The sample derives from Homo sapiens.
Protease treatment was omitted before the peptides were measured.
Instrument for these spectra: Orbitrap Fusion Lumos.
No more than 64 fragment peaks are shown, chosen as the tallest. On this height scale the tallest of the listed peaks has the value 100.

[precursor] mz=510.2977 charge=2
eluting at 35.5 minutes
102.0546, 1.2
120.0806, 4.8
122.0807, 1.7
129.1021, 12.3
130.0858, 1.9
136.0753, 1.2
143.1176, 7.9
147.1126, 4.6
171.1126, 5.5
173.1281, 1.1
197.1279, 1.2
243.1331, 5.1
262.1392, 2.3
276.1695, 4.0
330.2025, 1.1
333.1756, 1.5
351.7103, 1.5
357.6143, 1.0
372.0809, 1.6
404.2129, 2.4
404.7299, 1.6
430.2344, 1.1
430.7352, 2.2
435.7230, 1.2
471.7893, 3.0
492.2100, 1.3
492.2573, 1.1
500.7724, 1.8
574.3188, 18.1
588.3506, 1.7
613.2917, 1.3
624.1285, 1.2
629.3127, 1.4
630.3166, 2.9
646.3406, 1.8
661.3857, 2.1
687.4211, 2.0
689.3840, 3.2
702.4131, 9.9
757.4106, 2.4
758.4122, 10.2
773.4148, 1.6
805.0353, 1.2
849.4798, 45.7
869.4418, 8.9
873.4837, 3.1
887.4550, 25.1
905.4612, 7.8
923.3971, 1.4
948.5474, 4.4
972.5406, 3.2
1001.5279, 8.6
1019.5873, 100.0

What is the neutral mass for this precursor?
1018.581 Da = 2 × (m/z − 1.00728).

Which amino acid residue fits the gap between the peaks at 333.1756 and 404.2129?
The separation is 71.0373, consistent with alanine (A) at residue mass 71.0371.

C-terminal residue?
Lysine (K).

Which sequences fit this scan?
AVFKGIAADK (almost certain)

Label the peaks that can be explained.
precursor 1019.5873
y8 849.4798
y6 574.3188
y1-H2O 129.1021
y7 702.4131
a2 143.1176
b2 171.1126
imm F 120.0806
y1 147.1126
y9 948.5474
b9 873.4837
y4 404.2129
y2 262.1392
b7 687.4211
y1-NH3 130.0858
y3 333.1756
y7(2+) 351.7103

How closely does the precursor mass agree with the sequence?
Taking 510.2978 as the calculated m/z, the error equals -0.3 ppm.

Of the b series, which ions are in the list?
b2, b7 and b9.

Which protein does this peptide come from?
Synergin gamma (SYNRG, Q9UMZ2), residues 515 to 524.

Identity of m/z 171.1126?
The peak at m/z 171.1126 belongs to b2, i.e. the first 2 residues (AV), charge 1+.